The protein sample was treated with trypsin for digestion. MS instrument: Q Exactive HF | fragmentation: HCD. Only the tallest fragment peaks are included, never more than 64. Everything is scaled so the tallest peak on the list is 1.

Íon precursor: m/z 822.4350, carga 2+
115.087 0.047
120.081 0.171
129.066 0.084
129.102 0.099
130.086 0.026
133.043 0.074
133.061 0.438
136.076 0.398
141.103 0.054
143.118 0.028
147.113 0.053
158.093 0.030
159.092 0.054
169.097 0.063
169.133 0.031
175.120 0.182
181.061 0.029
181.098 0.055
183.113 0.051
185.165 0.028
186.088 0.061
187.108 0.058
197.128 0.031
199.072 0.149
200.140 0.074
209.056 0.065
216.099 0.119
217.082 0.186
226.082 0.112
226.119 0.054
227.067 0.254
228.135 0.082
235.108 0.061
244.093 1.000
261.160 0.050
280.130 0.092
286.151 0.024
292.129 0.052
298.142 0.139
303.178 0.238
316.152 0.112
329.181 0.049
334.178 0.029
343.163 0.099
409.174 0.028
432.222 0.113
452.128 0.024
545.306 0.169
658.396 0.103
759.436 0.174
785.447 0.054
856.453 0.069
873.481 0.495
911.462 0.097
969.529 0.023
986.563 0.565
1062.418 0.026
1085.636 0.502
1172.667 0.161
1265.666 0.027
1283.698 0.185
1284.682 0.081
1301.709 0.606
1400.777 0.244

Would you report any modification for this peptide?
None to report.

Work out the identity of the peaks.
y1 +R at 175.120, y3 +GA at 303.178, y4 +E at 432.222, y5 +I at 545.306, y6 +I at 658.396, y7 +T at 759.436, y8 +N at 873.481, y9 +I at 986.563, y10 +V at 1085.636, y11 +S at 1172.667, y12 +E at 1301.709, y13 +V at 1400.777, b2 +DQ at 244.093, b3 +V at 343.163, y1-NH3 at 158.093, y3-NH3 at 286.151, y8-NH3 at 856.453, y12-H2O at 1283.698, y12-NH3 at 1284.682, b2-H2O at 226.082, b2-NH3 at 227.067, a2 at 216.099, int GA at 129.066, int SV-H2O at 169.097, int SV at 187.108, int ES-H2O at 199.072, int QV-CO at 200.140, int ES at 217.082, int QV at 228.135, int VES-H2O at 298.142, int VES at 316.152, int INT at 329.181

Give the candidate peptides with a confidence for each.
DQVESVINTIIEGAR
Chance of being right: 0.99
Other candidates: none

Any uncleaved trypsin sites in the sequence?
There are none.

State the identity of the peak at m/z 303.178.
m/z 303.178 is y3: the last 3 residues (GAR), charge 1+.

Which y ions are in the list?
y1, y3, y4, y5, y6, y7, y8, y9, y10, y11, y12 and y13.